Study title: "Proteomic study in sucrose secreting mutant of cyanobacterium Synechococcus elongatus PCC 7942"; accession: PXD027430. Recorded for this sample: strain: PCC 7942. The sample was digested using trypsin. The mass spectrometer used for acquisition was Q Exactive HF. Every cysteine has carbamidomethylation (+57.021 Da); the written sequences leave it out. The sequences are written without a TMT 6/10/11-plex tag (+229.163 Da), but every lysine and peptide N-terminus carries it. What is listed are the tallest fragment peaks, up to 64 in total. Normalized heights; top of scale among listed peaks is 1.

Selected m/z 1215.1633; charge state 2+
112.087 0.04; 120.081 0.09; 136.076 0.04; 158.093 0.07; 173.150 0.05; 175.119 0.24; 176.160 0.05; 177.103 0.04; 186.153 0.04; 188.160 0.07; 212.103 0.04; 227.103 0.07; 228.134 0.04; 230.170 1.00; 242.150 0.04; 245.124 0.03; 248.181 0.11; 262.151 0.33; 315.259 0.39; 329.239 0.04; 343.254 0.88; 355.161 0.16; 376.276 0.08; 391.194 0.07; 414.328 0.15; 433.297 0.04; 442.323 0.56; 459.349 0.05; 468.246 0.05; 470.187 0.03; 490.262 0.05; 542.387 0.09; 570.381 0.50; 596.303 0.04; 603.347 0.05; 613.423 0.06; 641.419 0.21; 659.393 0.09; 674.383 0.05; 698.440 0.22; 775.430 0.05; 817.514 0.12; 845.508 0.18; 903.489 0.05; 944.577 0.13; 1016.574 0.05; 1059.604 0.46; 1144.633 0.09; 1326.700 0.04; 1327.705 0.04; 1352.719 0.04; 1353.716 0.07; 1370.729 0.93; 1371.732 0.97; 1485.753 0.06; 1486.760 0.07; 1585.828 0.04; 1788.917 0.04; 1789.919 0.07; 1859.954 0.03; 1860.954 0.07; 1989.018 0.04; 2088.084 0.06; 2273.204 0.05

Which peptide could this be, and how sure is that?
LVQAGFVDPEQLQTALVESR
Reliability: confident, 99%

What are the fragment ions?
- 175.119: y1
- 262.151: y2
- 391.194: y3
- 490.262: y4
- 603.347: y5
- 674.383: y6
- 775.430: y7
- 903.489: y8
- 1016.574: y9
- 1144.633: y10
- 1370.729: y12
- 1485.753: y13
- 1788.917: y16
- 1859.954: y17
- 343.254: b1
- 442.323: b2
- 570.381: b3
- 641.419: b4
- 698.440: b5
- 845.508: b6
- 944.577: b7
- 1059.604: b8
- 158.093: y1-NH3
- 245.124: y2-NH3
- 1352.719: y12-H2O
- 315.259: a1
- 414.328: a2
- 542.387: a3
- 613.423: a4
- 817.514: a6
- 227.103: PE internal
- 228.134: VQ internal
- 242.150: QL internal
- 355.161: PEQ internal
- 468.246: PEQL internal
- 470.187: DPEQ internal
- 596.303: PEQLQ internal
- 112.087: imm. R-NH3
- 120.081: imm. F
- 230.170: intact tag
- 1353.716: y12-H2O iso1
- 1371.732: y12 iso1
- 1486.760: y13 iso1
- 1789.919: y16 iso1
- 1860.954: y17 iso1

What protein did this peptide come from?
ATPase (Synpcc7942_2071, Q31LG8), residues 25 to 44 (other genes whose proteins hold it: 1).

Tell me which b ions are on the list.
b1, b2, b3, b4, b5, b6, b7 and b8.